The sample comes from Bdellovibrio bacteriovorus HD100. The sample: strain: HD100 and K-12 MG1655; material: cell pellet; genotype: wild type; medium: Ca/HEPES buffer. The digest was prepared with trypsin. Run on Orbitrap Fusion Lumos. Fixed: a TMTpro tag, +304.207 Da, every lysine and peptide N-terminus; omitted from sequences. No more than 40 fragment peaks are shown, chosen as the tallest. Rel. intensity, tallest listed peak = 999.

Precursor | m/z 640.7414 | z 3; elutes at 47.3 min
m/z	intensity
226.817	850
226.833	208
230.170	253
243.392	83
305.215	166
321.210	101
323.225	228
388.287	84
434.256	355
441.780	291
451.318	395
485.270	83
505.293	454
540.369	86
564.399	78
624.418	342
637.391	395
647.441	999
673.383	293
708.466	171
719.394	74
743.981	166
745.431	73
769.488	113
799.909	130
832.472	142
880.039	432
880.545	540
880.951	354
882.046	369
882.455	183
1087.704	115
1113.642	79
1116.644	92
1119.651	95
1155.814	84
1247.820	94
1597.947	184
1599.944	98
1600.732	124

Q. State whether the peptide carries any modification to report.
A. None to report.

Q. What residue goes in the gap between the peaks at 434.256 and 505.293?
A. Gap 71.037: alanine (A), residue mass 71.037.

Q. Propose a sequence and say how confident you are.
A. EAPAPAKPVK
Match probability: 0.99

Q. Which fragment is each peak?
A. 647.44 [y3] | 505.29 [b2] | 637.39 [b7++] | 451.32 [y1] | 434.26 [b1] | 624.42 [y6++] | 673.38 [b4] | 708.47 [y8++] | 743.98 [y9++] | 305.22 [cleaved tag] | 769.49 [int(PAPAK)] | 1247.82 [y6] | 540.37 [y4++]

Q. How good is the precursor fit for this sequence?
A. The calculated m/z equals 640.7415; accordingly, the error equals -0.1 ppm.

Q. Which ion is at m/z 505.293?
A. That's b2 at m/z 505.293, in other words the first 2 residues (EA), charge 1+.

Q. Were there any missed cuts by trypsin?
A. Zero missed sites.